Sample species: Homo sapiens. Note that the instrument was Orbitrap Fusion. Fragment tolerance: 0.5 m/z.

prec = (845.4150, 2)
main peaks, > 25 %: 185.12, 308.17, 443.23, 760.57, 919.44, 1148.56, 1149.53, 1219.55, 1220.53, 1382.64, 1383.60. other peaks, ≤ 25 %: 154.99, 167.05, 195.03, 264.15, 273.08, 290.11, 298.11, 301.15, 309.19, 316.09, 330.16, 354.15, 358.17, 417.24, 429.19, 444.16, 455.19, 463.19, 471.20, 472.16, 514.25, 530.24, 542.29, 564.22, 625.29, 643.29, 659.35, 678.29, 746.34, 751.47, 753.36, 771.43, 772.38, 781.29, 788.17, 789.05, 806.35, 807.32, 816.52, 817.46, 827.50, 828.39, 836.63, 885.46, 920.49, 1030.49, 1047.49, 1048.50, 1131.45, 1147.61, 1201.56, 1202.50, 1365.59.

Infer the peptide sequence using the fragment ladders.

The precursor appears at m/z 845.4150 with charge 2+; its neutral mass is 1688.815 Da.

y ladder from the C-terminus, baseline water + proton = 19.018:
y ion 185.12: +166.10 = a stretch of undetermined residues
y ion 463.19: +278.07 = maybe D + Y, or F + M, or M + M(+15.99); order not shown
y ion 564.22: +101.03 = T
y ion 678.29: +114.07 = N
y ion 806.35: +128.06 = K/Q
y ion 919.44: +113.09 = L/I
y ion 1047.49: +128.05 = K/Q
y ion 1148.56: +101.07 = T
y ion 1219.55: +70.99 = A
y ion 1382.64: +163.09 = Y
Going from the last y ion to the whole peptide (MH+): 307.18 = maybe C(+57.02) + F, or C(+57.02) + M(+15.99); order not shown

The b ladder begins at 1.007 (a proton) and is read from the N-terminus:
b ion 308.17: +307.16 = maybe C(+57.02) + F, or C(+57.02) + M(+15.99); order not shown
b ion 471.20: +163.03 = Y
b ion 542.29: +71.09 = A
b ion 643.29: +101.00 = T
b ion 771.43: +128.14 = K/Q

These steps get as far as <307.16>YAT(K/Q)L(K/Q)NT<278.07><166.10>, leaving the gaps open. I and L are not distinguished.

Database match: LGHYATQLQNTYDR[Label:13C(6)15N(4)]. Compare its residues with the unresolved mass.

Gap 307.16 -> LGH (307.164)
Gap 278.07 -> YD (278.090)
Gap 166.10 -> R[Label:13C(6)15N(4)] (166.109)
The whole peptide comes to 1688.815 Da, against 1688.815 measured.

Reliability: 0.99
Peak annotations: 185.12 is y1 +R[Label:13C(6)15N(4)], 463.19 is y3 +YD, 564.22 is y4 +T, 678.29 is y5 +N, 806.35 is y6 +Q, 919.44 is y7 +L, 1047.49 is y8 +Q, 1148.56 is y9 +T, 1219.55 is y10 +A, 1382.64 is y11 +Y, 760.57 is y12^2+ +H, 789.05 is y13^2+ +G, 308.17 is b3 +LGH, 471.20 is b4 +Y, 542.29 is b5 +A, 643.29 is b6 +T, 771.43 is b7 +Q, 167.05 is y1-H2O, 1030.49 is y8-NH3, 1131.45 is y9-NH3, 1201.56 is y10-H2O, 1202.50 is y10-NH3, 1365.59 is y11-NH3, 751.47 is y12-H2O^2+, 290.11 is b3-H2O, 625.29 is b6-H2O, 753.36 is b7-H2O, 443.23 is a4, 514.25 is a5, 836.63 is parent-H2O^2+, 472.16 is b4 iso1, 772.38 is b7 iso1, 807.32 is y6 iso1, 920.49 is y7 iso1, 1048.50 is y8 iso1, 1149.53 is y9 iso1, 1220.53 is y10 iso1, 1383.60 is y11 iso1